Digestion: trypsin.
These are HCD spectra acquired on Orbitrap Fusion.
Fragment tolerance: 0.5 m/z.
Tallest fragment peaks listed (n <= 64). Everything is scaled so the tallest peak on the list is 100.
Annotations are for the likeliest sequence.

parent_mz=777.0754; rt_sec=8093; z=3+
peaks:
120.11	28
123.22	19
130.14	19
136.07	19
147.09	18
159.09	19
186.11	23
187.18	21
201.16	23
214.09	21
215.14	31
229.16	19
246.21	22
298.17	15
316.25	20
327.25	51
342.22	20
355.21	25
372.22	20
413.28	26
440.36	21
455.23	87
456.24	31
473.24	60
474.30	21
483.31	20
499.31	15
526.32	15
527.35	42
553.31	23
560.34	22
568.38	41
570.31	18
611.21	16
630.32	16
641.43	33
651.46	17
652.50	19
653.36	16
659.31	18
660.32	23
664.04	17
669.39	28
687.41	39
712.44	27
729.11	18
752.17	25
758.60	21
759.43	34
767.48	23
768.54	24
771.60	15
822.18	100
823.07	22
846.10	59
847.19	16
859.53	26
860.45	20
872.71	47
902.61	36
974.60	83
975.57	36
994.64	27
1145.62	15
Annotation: y1 at 147.09, y2 at 246.21, y3^2 at 159.09, y5 at 527.35, y6 at 641.43, y7 at 712.44, y8 at 859.53, y9 at 974.60, y16^2 at 822.18, y17^2 at 872.71, b3 at 372.22, b4 at 473.24, b6 at 687.41, y2-NH3 at 229.16, y4-NH3 at 413.28, b3-NH3 at 355.21, b4-H2O at 455.23, b5-H2O at 568.38, y1-NH3 or b2^2 at 130.14, b6-H2O or b13-H2O^2 at 669.39, F immonium at 120.11, b4-H2O iso1 at 456.24, b4 iso1 at 474.30, y9 iso1 at 975.57
Rank 1: [Gln->pyro-Glu]-QFLTLTPAGEQSVDFANPLAVK (confidence 0.99)
Mods: cyclisation to pyroglutamate on the N-terminus
Formula: C107H165N25O33
Monoisotopic mass: 2328.2002 Da
Explained intensity: 50%
Backbone bonds with an ion: 12 of 21
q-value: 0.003
Order taken from the database: Q1-L3, P7-V13, P18-L19